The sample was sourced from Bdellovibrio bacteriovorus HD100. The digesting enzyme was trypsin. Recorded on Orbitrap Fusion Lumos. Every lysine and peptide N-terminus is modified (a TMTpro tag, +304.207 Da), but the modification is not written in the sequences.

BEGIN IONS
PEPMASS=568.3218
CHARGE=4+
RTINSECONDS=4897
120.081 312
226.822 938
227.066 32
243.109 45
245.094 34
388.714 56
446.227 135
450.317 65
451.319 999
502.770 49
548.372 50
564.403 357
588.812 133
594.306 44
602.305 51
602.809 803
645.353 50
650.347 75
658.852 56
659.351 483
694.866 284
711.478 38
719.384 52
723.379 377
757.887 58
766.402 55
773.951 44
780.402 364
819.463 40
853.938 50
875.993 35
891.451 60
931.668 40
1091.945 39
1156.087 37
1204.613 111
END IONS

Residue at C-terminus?
Lysine, K.

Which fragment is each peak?
451.319 -> y1 +K; 564.403 -> y2 +I; 711.478 -> y3 +F; 388.714 -> b4++; 891.451 -> b5 +D; 446.227 -> b5++; 502.770 -> b6++ +I; 1204.613 -> b8 +EA; 602.809 -> b8++; 659.351 -> b9++ +L; 694.866 -> b10++ +A; 723.379 -> b11++ +G; 780.402 -> b12++ +N; 853.938 -> b13++ +F; 650.347 -> b9-H2O++; 243.109 -> AGN internal; 120.081 -> imm. F

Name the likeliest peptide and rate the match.
ERADDIEALAGNFIK
Reliability: very high
Next best: none

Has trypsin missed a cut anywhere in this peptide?
1 found, after R2.

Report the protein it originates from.
Acetoacetate metabolism regulatory protein atoC (atoC, Q6MMW8), residues 321 to 335.